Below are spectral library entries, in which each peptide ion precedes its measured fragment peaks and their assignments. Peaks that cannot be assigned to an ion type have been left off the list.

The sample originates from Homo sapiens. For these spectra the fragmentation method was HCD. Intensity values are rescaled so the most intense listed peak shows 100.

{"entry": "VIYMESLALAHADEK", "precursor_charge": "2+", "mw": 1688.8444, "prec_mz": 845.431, "ions": [
  {"mass": 129.1025, "abundance": 13, "label": "y1-H2O"},
  {"mass": 136.0759, "abundance": 52, "label": "imm Y"},
  {"mass": 147.1134, "abundance": 13, "label": "y1"},
  {"mass": 185.1652, "abundance": 100, "label": "a2"},
  {"mass": 209.1037, "abundance": 12, "label": "int(AH)"},
  {"mass": 213.1601, "abundance": 87, "label": "b2"},
  {"mass": 258.1452, "abundance": 24, "label": "y2-H2O"},
  {"mass": 261.0901, "abundance": 13, "label": "int(ME)"},
  {"mass": 267.1164, "abundance": 36, "label": "int(YM-CO)"},
  {"mass": 276.1552, "abundance": 34, "label": "y2"},
  {"mass": 295.1126, "abundance": 25, "label": "int(YM)"},
  {"mass": 376.2238, "abundance": 55, "label": "b3"},
  {"mass": 391.1831, "abundance": 18, "label": "y3"},
  {"mass": 424.1543, "abundance": 18, "label": "int(YME)"},
  {"mass": 462.2195, "abundance": 29, "label": "y4"},
  {"mass": 592.3069, "abundance": 6, "label": "y11++"},
  {"mass": 599.2791, "abundance": 60, "label": "y5"},
  {"mass": 657.8284, "abundance": 7, "label": "y12++"},
  {"mass": 670.3184, "abundance": 60, "label": "y6"},
  {"mass": 730.3378, "abundance": 7, "label": "y13-H2O++"},
  {"mass": 739.3577, "abundance": 34, "label": "y13++"},
  {"mass": 739.8528, "abundance": 34, "label": "y13++ M+1"},
  {"mass": 783.3984, "abundance": 54, "label": "y7"},
  {"mass": 795.9009, "abundance": 8, "label": "y14++"},
  {"mass": 854.4377, "abundance": 74, "label": "y8"},
  {"mass": 907.4539, "abundance": 6, "label": "b8"},
  {"mass": 967.5260, "abundance": 37, "label": "y9"},
  {"mass": 1054.5535, "abundance": 78, "label": "y10"},
  {"mass": 1165.5796, "abundance": 13, "label": "y11-H2O"},
  {"mass": 1183.5941, "abundance": 60, "label": "y11"},
  {"mass": 1314.6438, "abundance": 48, "label": "y12"},
  {"mass": 1414.6960, "abundance": 14, "label": "b13"},
  {"mass": 1477.6969, "abundance": 45, "label": "y13"},
  {"mass": 1478.7047, "abundance": 49, "label": "y13 M+1"}
]}
Estimated probability: 99%

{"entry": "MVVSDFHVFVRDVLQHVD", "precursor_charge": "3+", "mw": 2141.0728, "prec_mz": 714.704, "ions": [
  {"mass": 110.0725, "abundance": 28, "label": "imm H"},
  {"mass": 203.1230, "abundance": 100, "label": "a2"},
  {"mass": 209.1417, "abundance": 5, "label": "int(HV-CO)"},
  {"mass": 231.1182, "abundance": 51, "label": "b2"},
  {"mass": 233.1144, "abundance": 6, "label": "y2"},
  {"mass": 237.1367, "abundance": 10, "label": "int(HV)"},
  {"mass": 330.1873, "abundance": 6, "label": "b3"},
  {"mass": 370.1753, "abundance": 20, "label": "y3"},
  {"mass": 487.1987, "abundance": 5, "label": "int(SDFH)"},
  {"mass": 604.9773, "abundance": 6, "label": "y15+++"},
  {"mass": 638.0006, "abundance": 13, "label": "y16+++"},
  {"mass": 663.8681, "abundance": 5, "label": "y11++"},
  {"mass": 732.3958, "abundance": 9, "label": "y12++"},
  {"mass": 805.9324, "abundance": 13, "label": "y13++"},
  {"mass": 863.4480, "abundance": 10, "label": "y14++"},
  {"mass": 886.9697, "abundance": 16, "label": "b15++"},
  {"mass": 898.4531, "abundance": 5, "label": "y15-NH3++"},
  {"mass": 906.9628, "abundance": 39, "label": "y15++"},
  {"mass": 947.9888, "abundance": 9, "label": "y16-NH3++"},
  {"mass": 956.4969, "abundance": 58, "label": "y16++"},
  {"mass": 1006.0358, "abundance": 8, "label": "y17++"},
  {"mass": 1227.6591, "abundance": 12, "label": "y10"},
  {"mass": 1326.7311, "abundance": 6, "label": "y11"}
]}
Estimated probability: 99%